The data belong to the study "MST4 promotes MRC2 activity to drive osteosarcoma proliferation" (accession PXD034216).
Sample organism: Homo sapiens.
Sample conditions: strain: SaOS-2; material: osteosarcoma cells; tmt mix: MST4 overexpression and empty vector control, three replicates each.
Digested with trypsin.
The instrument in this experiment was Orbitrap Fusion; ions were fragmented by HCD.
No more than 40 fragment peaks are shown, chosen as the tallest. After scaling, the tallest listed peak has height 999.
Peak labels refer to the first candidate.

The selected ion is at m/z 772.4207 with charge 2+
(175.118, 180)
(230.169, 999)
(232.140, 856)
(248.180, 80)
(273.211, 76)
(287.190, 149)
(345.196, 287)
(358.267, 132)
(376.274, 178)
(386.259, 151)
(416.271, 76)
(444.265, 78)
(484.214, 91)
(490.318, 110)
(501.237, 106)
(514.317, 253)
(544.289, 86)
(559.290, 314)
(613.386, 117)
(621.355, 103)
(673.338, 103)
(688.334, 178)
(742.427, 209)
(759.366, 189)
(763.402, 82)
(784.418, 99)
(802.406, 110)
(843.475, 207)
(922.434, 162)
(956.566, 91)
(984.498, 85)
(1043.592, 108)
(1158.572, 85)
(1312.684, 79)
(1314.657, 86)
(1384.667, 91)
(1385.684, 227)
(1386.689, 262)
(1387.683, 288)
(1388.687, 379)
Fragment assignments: {"175.118": "y1", "232.140": "y2", "501.237": "y5", "802.406": "y8", "1158.572": "y11", "287.190": "b1", "386.259": "b2", "514.317": "b3", "613.386": "b4", "742.427": "b5", "843.475": "b6", "956.566": "b7", "1043.592": "b8", "1312.684": "b11", "484.214": "y5-NH3", "358.267": "a2", "230.169": "intact tag"}
Proposed peptide: (+229.16)-GVQVETISPGDGR 0.90
Formula: C62[13C]4H111N18[15N]O23 | Calculated mass: 1542.8205 Da | Matched intensity: 52% | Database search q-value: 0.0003 | Order taken from the database: P9-D11